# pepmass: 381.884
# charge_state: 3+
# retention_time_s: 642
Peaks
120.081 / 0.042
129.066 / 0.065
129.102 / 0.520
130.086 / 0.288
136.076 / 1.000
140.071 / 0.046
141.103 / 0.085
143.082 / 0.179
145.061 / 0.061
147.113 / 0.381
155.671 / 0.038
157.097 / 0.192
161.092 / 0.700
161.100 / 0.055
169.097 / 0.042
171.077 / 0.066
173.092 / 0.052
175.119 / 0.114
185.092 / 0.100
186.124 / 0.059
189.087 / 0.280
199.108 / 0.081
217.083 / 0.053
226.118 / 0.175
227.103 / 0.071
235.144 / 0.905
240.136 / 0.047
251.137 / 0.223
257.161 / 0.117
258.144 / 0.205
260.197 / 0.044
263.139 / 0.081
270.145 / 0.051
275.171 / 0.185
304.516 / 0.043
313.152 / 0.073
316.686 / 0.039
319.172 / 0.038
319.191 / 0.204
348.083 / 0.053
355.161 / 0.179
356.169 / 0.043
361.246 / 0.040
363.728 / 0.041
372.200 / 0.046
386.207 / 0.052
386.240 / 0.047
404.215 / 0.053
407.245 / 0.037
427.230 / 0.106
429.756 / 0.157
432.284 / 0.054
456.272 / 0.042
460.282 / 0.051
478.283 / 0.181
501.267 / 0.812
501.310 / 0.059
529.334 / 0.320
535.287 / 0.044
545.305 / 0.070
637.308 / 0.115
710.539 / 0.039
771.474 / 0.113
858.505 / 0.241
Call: TSPSGK(cam)PATLK
Assignment confidence: likely
Also possible: none
Observed mass: 1142.630 Da
Explained peaks:
y1: 147.11
y2: 260.20
y3: 361.25
y4: 432.28
y5: 529.33
y7: 771.47
y7^2: 386.24
y8: 858.51
y8^2: 429.76
y9^2: 478.28
y9^3: 319.19
b2: 189.09
y1-18: 129.10
y1-17: 130.09
b2-18: 171.08
b4-18: 355.16
a2: 161.09
a3: 258.14
int PAT: 270.15
int PSGK(cam): 427.23

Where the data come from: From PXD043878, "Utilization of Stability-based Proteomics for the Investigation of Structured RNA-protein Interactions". Sample organism: Homo sapiens. Sample details: strain: LNCaP; material: nuclear lysate. Protein cleavage by trypsin. Acquisition: HCD on Orbitrap Exploris 480.